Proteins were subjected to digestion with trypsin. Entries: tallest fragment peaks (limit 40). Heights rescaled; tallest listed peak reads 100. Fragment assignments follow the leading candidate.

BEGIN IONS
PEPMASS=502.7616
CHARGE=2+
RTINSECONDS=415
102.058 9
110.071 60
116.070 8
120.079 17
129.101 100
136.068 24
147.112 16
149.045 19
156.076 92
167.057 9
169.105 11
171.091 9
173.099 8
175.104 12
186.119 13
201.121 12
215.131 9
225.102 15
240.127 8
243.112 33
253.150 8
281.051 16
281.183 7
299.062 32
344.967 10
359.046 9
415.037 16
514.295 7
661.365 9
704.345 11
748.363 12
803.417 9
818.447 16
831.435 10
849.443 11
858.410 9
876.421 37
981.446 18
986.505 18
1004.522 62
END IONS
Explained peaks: 156.08 -> y1 +H, 243.11 -> y2 +S, 748.36 -> y7, 876.42 -> y9 +GA, 514.30 -> b6, 661.37 -> b7 +F, 849.44 -> b9 +TS, 225.10 -> y2-H2O, 858.41 -> y9-H2O, 831.44 -> b9-H2O, 110.07 -> Imm-H, 120.08 -> Imm-F
Top hit: KGAGSIFTSH
Confidence: very strong, 99%
Theoretical neutral mass: 1003.5087 Da
Error: -0.0 ppm
Intensity explained: 38%
Bond coverage: 6 of 9
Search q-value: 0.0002
Measured neutral mass: 1003.509 Da
Termini: one end was not made by the enzyme
Order not shown by the fragments: G2-A3, G4-I6